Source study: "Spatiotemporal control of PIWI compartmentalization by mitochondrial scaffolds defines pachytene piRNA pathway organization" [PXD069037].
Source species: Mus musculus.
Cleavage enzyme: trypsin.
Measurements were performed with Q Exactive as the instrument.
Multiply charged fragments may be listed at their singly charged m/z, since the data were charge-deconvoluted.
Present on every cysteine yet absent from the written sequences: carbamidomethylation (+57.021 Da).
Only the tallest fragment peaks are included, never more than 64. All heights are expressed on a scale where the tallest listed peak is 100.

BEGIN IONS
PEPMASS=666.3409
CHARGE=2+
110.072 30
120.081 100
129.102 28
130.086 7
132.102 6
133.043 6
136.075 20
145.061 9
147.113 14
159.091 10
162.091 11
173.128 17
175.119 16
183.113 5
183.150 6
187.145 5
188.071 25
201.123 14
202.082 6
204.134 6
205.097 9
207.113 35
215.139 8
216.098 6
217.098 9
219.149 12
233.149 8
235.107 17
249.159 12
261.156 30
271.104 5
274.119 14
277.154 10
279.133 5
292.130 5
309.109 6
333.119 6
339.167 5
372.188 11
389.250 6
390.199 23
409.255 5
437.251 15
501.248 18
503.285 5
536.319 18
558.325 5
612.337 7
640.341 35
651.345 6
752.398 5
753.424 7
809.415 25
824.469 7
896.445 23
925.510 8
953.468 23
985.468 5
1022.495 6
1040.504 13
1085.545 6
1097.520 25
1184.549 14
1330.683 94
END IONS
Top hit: FVCTALPPEAAR, 99%
Modifications: only the fixed ones
Chemical formula: C59H94N16O17S
Theoretical neutral mass: 1330.6704 Da
Explained intensity: 21%
Cleavages seen: 6 of 11
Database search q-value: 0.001
From protein: Neuronal pentraxin-2 (Nptx2, O70340)
Position in protein: 28-39
Protein's organism: Mus musculus
Order not fixed by the main ion series: F1-V2, P7-A11
Peak assignments: F immonium (120.081), C(cam) immonium (133.043), y1 (175.119), a2 (219.149), y6 (640.341), y7 (753.424), y8 (824.469), y9 (925.510), y10 (1085.545)